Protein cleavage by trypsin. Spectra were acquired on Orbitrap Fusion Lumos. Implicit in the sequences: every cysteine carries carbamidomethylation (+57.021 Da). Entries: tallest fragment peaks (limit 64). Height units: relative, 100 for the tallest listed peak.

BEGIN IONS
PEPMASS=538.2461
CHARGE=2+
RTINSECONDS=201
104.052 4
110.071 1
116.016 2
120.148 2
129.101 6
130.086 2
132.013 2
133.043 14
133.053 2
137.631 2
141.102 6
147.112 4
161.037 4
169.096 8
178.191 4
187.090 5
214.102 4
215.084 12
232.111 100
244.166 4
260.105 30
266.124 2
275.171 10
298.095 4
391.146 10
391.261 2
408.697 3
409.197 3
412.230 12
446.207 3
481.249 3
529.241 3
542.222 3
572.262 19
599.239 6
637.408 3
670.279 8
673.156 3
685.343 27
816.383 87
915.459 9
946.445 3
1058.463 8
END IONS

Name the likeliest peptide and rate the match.
CVMLCHGAK, 0.99

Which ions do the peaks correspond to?
104.052 is imm M; 110.071 is imm H; 129.101 is y1-H2O; 130.086 is y1-NH3; 133.043 is a1; 147.112 is y1; 232.111 is a2; 260.105 is b2; 266.124 is internal HGA; 275.171 is y3; 298.095 is internal CH; 391.146 is b3; 408.697 is y7^2; 409.197 is y7^2+i; 412.230 is y4; 529.241 is precursor-H2O^2; 542.222 is internal MLCH; 572.262 is y5; 685.343 is y6; 816.383 is y7; 915.459 is y8

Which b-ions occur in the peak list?
b2 and b3.

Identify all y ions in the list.
y1, y3, y4, y5, y6, y7 and y8.

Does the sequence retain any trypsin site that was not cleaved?
Missed sites: 0.

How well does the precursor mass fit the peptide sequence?
Theoretical m/z 538.2459; mass error +0.3 ppm.